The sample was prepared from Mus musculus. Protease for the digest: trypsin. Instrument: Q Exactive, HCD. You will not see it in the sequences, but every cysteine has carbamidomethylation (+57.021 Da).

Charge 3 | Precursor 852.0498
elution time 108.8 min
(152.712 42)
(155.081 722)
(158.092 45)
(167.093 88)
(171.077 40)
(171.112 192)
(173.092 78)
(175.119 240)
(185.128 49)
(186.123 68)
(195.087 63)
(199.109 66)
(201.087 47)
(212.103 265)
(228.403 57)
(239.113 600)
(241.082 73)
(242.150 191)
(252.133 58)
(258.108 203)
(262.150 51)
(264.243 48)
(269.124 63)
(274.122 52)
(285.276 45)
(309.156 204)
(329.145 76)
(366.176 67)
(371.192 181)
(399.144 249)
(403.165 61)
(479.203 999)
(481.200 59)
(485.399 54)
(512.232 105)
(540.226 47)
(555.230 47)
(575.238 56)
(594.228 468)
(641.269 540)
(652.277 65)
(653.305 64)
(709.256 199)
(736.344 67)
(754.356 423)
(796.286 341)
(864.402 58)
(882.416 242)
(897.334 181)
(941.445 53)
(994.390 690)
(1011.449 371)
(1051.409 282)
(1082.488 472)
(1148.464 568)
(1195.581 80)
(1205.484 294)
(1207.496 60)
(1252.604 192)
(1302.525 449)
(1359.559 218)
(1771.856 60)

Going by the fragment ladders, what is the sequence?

Precursor: m/z 852.0498; charge: 3+; neutral mass: 2553.128 Da.

The y ions, taken from the C-terminus, build up from water plus a proton (19.018):
y1 175.119: +156.101 = R
y2 262.150: +87.031 = S
y4 479.203: +217.053 = a gap that fits C(+57.02) + G (order open)
y5 594.228: +115.025 = D
y6 709.256: +115.028 = D
y7 796.286: +87.030 = S
y8 897.334: +101.048 = T
y9 994.390: +97.056 = P
y10 1051.409: +57.019 = G
y11 1148.464: +97.055 = P
y12 1205.484: +57.020 = G
y13 1302.525: +97.041 = P
y14 1359.559: +57.034 = G
End of the y ladder to MH+: 1194.58 = a gap (residues unknown)

b series, read from the N-terminus, beginning at a proton (1.007):
b2 239.113: +238.106 = a gap that fits H + T (order open)
b3 399.144: +160.031 = C(+57.02)
b4 512.232: +113.088 = L/I
b5 641.269: +129.037 = E
b6 754.356: +113.087 = L/I
b7 882.416: +128.060 = Q
b8 1011.449: +129.033 = E
b9 1082.488: +71.039 = A
b10 1195.581: +113.093 = L/I
b11 1252.604: +57.023 = G

Together the steps give [238.106]CLELQEALGPGPGPTSDD[217.053]SR, with each open stretch written as its mass. Read L as L or I.

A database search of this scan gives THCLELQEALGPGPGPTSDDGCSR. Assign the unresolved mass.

238.106: TH, 238.107 by calculation
217.053: GC(cam), 217.052 by calculation
Whole peptide: calculated 2553.122 Da, measured 2553.128.

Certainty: high
Fragment annotation: 155.081 -> internal GP | 158.092 -> y(1)-NH3 | 171.112 -> internal LG | 173.092 -> internal EA-CO | 175.119 -> y(1) | 185.128 -> internal AL | 199.109 -> internal PT | 201.087 -> internal EA | 212.103 -> internal GPG | 239.113 -> b(2) | 242.150 -> internal LQ | 252.133 -> internal PGP | 258.108 -> internal QE | 262.150 -> y(2) | 274.122 -> internal CL | 309.156 -> internal GPGP | 329.145 -> internal QEA | 371.192 -> internal ELQ | 399.144 -> b(3) | 403.165 -> internal CLE | 479.203 -> y(4) | 512.232 -> b(4) | 540.226 -> internal HCLE | 594.228 -> y(5) | 641.269 -> b(5) | 709.256 -> y(6) | 736.344 -> b(6)-H2O | 754.356 -> b(6) | 796.286 -> y(7) | 864.402 -> b(7)-H2O | 882.416 -> b(7) | 897.334 -> y(8) | 994.390 -> y(9) | 1011.449 -> b(8) | 1051.409 -> y(10) | 1082.488 -> b(9) | 1148.464 -> y(11) | 1195.581 -> b(10) | 1205.484 -> y(12) | 1252.604 -> b(11) | 1302.525 -> y(13) | 1359.559 -> y(14)